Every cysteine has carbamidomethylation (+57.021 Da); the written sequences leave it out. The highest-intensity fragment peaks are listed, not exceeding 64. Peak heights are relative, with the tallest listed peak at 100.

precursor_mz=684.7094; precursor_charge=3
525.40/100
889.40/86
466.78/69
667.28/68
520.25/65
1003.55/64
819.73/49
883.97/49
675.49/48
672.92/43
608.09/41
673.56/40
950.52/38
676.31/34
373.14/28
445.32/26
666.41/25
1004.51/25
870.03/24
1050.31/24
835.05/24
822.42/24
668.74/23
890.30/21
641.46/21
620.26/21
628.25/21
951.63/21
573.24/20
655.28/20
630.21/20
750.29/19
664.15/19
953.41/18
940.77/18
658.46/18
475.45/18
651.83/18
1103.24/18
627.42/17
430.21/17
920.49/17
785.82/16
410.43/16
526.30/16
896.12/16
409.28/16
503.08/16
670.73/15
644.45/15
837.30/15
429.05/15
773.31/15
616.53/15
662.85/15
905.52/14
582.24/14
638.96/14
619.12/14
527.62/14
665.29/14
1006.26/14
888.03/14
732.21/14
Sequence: HLTDGLLSLVNPIGNVFDK 0.99
Modified residues: none
Elemental formula: C93H150N24O28
Matched intensity: 33%
Protein match: Amine oxidase domain-containing protein (KP509_30G068700, A0A8T2R5S4)
Position in protein: 193-211
Taxon: Ceratopteris richardii
Measured neutral mass: 2051.106 Da
Stretches of unproven order: H1-L7, P12-V16
Annotation: 525.40 [b10(2+)], 889.40 [y8], 1003.55 [y9], 608.09 [y11(2+)], 950.52 [b9], 445.32 [y8(2+)], 1004.51 [y9 iso1], 822.42 [b16(2+)], 890.30 [y8 iso1], 951.63 [b9 iso1], 750.29 [b7], 953.41 [b18(2+)], 651.83 [y12(2+)], 896.12 [b17(2+)], 409.28 [y3], 837.30 [b8], 582.24 [b11(2+)]

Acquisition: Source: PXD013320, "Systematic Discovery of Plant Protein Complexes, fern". Species: Ceratopteris richardii. Recorded for this sample: run type: fraction series; material: frond extract; extract: native extract, size exclusion chromatography. For digestion, trypsin was used. MS/MS acquired on Orbitrap Fusion. Fragments were measured at unit resolution, so match them within 0.5 m/z.